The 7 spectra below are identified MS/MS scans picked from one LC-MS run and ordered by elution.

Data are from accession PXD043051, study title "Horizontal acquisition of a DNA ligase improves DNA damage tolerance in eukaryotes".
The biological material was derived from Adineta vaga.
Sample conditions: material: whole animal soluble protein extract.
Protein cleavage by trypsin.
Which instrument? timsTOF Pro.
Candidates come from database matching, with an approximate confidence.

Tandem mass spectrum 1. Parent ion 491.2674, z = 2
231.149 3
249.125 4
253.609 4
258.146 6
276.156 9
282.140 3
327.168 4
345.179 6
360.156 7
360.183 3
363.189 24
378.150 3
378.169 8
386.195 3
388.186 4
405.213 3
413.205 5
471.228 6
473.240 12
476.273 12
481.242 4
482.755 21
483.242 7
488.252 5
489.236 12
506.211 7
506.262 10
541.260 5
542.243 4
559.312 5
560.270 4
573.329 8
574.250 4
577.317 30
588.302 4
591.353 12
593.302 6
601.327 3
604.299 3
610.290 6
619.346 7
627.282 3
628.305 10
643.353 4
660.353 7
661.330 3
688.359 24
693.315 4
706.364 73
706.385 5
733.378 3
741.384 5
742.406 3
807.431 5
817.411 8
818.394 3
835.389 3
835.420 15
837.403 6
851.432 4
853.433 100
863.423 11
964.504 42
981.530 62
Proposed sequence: KFETISEK (near certain, 99%)
Elemental formula: C44H72N10O15 | Calculated mass: 980.5179 Da
Ion assignments: {"y7+": 853.433, "y6+": 706.364, "precursor+": 981.530, "y5+": 577.317, "y3+": 363.189, "precursor-NH3++": 482.755, "b7+": 835.420, "y4+": 476.273, "a5+": 591.353, "b4-NH3+": 489.236, "b4+": 506.262, "y2+": 276.156, "internal-FET": 378.169, "b7-H2O+": 817.411, "b5+": 619.346, "internal-FET-H2O": 360.156, "y3-H2O+": 345.179, "y2-H2O+": 258.146, "y5-H2O+": 559.312, "b4-H2O+": 488.252, "b6+": 706.385, "a7+": 807.431, "b3-NH3+": 388.186, "b3+": 405.213, "b7-NH3+": 818.394}

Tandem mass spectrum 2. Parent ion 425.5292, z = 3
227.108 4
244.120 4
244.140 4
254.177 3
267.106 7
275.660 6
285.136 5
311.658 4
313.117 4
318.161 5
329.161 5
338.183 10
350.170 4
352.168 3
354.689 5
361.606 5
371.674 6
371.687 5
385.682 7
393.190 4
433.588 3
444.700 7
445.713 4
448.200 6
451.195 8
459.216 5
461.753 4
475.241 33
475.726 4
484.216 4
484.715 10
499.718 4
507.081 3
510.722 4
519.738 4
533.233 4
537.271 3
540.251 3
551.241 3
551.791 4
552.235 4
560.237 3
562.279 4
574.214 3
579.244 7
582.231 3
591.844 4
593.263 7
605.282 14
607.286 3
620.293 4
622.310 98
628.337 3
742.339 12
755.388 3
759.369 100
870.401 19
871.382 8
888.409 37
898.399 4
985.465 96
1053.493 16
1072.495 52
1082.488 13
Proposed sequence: AMSPEHFHYR (near certain, 99%)
Elemental formula: C57H79N17O15S | Calculated mass: 1273.5662 Da
Ion assignments: {"y5+": 759.369, "y4+": 622.310, "y7+": 985.465, "y8+": 1072.495, "y6+": 888.409, "y3+": 475.241, "y6-H2O+": 870.401, "y4-NH3+": 605.282, "y5-NH3+": 742.339, "y2+": 338.183, "y6-NH3+": 871.382, "internal-SPEH": 451.195, "y9-H2O++": 593.263, "internal-FHY": 448.200, "y5-NH3++": 371.674, "y7+++": 329.161, "internal-HF": 285.136, "y4++": 311.658}

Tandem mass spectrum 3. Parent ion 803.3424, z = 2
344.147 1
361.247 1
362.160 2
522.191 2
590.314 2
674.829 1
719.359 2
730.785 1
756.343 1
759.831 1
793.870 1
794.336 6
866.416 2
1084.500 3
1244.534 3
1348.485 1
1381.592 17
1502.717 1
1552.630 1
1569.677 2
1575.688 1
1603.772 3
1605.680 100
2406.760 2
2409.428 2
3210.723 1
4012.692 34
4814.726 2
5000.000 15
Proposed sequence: SHHC[+57.0215]SMFEGGDTLK (near certain, 99%)
Elemental formula: C66H100N20O23S2 | Calculated mass: 1604.6712 Da
Ion assignments: {"precursor+": 1605.680, "y12+": 1381.592, "precursor-H2O++": 794.336, "y10+": 1084.500, "y11+": 1244.534, "y7+": 719.359, "b4+": 522.191, "y6+": 590.314, "b3+": 362.160, "b3-H2O+": 344.147, "y13++": 759.831, "y3+": 361.247}

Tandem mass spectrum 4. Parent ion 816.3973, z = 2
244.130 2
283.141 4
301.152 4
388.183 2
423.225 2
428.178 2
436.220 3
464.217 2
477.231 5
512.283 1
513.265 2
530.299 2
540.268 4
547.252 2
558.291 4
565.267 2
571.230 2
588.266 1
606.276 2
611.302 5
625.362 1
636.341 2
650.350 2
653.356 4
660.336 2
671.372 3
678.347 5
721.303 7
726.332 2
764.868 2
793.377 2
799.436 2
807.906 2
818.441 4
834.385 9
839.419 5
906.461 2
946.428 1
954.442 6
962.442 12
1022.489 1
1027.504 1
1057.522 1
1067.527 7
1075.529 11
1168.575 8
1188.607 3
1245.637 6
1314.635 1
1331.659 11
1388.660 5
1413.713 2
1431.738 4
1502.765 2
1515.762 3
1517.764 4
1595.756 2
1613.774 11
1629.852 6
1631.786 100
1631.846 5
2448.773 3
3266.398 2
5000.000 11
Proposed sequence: DKGYTIDIDSTFEK (near certain, 99%)
Elemental formula: C72H110N16O27 | Calculated mass: 1630.7726 Da
Ion assignments: {"precursor+": 1631.786, "y11+": 1331.659, "y10+": 1168.575, "y9+": 1067.527, "y8+": 954.442, "y7+": 839.419, "y12+": 1388.660, "y5+": 611.302, "b6+": 678.347, "b3+": 301.152, "b3-H2O+": 283.141, "a4+": 436.220, "b7+": 793.377, "y6+": 726.332, "b6-H2O+": 660.336, "b4+": 464.217, "y3+": 423.225, "b2+": 244.130, "b5+": 565.267, "b8+": 906.461, "b7-H2O++": 388.183, "b5-H2O+": 547.252, "a6+": 650.350}

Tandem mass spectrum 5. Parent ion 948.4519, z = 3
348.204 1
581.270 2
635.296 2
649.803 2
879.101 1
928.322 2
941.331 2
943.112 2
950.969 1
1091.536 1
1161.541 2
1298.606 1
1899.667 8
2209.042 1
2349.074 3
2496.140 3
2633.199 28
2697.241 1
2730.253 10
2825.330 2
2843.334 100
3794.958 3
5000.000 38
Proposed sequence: IPHFDEMNIIATYHPADKDYGHMK (very likely, 90%)
Elemental formula: C128H187N33O37S2 | Calculated mass: 2842.3207 Da
Ion assignments: {"precursor+": 2843.334, "y22+": 2633.199, "y23+": 2730.253, "y20+": 2349.074, "y21+": 2496.140, "y5+": 635.296, "y10+": 1161.541, "y10++": 581.270, "y11++": 649.803, "b23+": 2697.241, "y11+": 1298.606, "b3+": 348.204, "b19+": 2209.042}

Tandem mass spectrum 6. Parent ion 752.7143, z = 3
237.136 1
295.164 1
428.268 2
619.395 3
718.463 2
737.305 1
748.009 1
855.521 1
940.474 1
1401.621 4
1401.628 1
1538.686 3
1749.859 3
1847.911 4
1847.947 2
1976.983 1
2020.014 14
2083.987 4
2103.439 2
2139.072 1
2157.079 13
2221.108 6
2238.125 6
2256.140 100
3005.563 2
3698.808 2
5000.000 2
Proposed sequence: VHGLVLVHPTGTTAGFMEMMK (very likely, 90%)
Elemental formula: C100H162N26O27S3 | Calculated mass: 2255.1265 Da
Ion assignments: {"precursor+": 2256.140, "y19+": 2020.014, "y20+": 2157.079, "y13+": 1401.621, "y14+": 1538.686, "b6+": 619.395, "b7+": 718.463, "b18+": 1847.947, "b8++": 428.268, "y20-H2O+": 2139.072, "b8+": 855.521, "b2+": 237.136}

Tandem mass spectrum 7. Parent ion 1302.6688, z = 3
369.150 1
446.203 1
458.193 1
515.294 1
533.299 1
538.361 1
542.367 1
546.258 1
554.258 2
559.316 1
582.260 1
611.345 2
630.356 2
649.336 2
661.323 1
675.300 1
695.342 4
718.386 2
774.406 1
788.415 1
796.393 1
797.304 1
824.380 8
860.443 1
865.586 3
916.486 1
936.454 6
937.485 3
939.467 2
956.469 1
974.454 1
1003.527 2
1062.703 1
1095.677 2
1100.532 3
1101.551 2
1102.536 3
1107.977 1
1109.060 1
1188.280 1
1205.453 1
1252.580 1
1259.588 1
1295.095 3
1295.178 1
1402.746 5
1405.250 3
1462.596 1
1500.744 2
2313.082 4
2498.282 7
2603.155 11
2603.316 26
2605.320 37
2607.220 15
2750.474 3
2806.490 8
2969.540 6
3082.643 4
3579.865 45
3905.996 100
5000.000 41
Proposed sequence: YYPSALELYGPDVETVVQEEDTQALTEPIIAPVKK (very likely, 90%)
Elemental formula: C178H277N39O59 | Calculated mass: 3904.9874 Da
Ion assignments: {"precursor+": 3905.996, "y33+": 3579.865, "y26+": 2806.490, "b7+": 824.380, "y27+": 2969.540, "y28+": 3082.643, "b6+": 695.342, "b8+": 937.485, "b9+": 1100.532, "y8+": 865.586, "internal-PSALEL": 611.345, "y10+": 1095.677, "b5+": 582.260, "y5+": 542.367, "a7+": 796.393}